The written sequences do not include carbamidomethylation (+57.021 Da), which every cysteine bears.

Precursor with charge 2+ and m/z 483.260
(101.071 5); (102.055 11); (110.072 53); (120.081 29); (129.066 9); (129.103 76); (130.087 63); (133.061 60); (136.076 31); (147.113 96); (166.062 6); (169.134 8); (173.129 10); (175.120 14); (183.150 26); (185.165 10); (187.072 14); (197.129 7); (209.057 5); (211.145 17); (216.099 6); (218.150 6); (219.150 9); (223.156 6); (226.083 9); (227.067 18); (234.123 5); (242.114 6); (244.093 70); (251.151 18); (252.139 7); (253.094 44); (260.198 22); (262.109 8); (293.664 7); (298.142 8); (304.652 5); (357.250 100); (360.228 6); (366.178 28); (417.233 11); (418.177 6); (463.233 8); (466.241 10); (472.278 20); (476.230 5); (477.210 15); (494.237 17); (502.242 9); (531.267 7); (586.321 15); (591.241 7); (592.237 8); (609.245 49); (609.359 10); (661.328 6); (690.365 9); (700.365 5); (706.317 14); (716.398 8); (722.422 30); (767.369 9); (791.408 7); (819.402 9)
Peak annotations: 101.071 [Imm-Q]; 110.072 [Imm-H]; 129.103 [y1-H2O]; 130.087 [y1-NH3]; 147.113 [y1]; 183.150 [internal-PL-CO]; 211.145 [internal-PL]; 216.099 [a2]; 223.156 [internal-LH-CO]; 226.083 [b2-H2O]; 227.067 [b2-NH3]; 244.093 [b2]; 251.151 [internal-LH]; 253.094 [internal-HD]; 260.198 [y2]; 357.250 [y3]; 366.178 [internal-LHD]; 417.233 [y7-NH3 2+]; 463.233 [internal-LHDP]; 466.241 [a4]; 472.278 [y4]; 476.230 [b4-H2O]; 477.210 [b4-NH3]; 494.237 [b4]; 592.237 [b5-NH3]; 706.317 [b6]; 722.422 [y6]; 791.408 [a7]; 819.402 [b7]
Peptide: DQLHDPLK
Match confidence: good, 90%
Also possible: none found
Mods: none
Monoisotopic mass: 964.4978 Da
Explained intensity: 66%
Bonds covered: 5 of 7
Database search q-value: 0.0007
Precursor neutral mass: 964.505 Da
Stretches of unproven order: D1-Q2, L3-H4

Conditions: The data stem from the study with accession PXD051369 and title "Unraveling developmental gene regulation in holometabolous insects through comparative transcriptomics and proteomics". Biological source: Bombyx mori. Sample details: material: whole animal; time: pupa, day 3 post-pupation; stage: pupa. Protease used: trypsin. The instrument was Orbitrap Exploris 480, and the fragmentation method was HCD.